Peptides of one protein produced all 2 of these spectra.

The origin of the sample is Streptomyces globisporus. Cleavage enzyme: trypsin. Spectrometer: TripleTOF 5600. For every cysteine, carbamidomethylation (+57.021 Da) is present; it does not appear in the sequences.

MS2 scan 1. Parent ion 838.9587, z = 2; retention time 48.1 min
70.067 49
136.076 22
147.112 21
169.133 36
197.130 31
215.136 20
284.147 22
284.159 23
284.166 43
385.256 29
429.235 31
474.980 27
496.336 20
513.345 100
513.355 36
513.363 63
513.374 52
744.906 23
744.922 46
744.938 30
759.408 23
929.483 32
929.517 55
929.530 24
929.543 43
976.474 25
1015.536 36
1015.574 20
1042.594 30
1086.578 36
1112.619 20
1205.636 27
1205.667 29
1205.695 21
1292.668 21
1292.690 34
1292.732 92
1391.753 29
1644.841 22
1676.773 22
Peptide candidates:
- STPVSYLGLMDPLRK (confidence 99%)
Peak assignments:
ion	m/z
P immonium	70.067
Y immonium	136.076
y1	147.112
PVS internal	284.159
y4	513.355
y13²⁺	744.922
y6	759.408
y8	929.530
y9	1042.594
y10	1205.667
y11	1292.690
y12	1391.753

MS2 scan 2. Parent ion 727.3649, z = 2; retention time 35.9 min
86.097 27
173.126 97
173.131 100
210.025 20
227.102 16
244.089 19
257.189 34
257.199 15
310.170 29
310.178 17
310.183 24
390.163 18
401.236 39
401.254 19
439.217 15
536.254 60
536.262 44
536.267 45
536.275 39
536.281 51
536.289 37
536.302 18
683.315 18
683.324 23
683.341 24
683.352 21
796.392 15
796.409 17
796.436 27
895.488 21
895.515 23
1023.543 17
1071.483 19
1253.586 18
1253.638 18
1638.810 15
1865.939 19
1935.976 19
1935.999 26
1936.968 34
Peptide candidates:
- SLDDGAVLFPEYK (confidence 99%)
Peak assignments:
ion	m/z
L/I immonium	86.097
a2	173.126
y2	310.178
PEY internal	390.163
y3	439.217
y4	536.275
y5	683.341
y6	796.436
y7	895.488
y9	1023.543
y11	1253.586

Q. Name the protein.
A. UvrABC system protein A (Q8GMI3).

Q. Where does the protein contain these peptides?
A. SLDDGAVLFPEYK (188-200), STPVSYLGLMDPLRK (548-562).

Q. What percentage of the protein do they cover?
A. The peptides cover 28 of the 784 residues, i.e. 4%.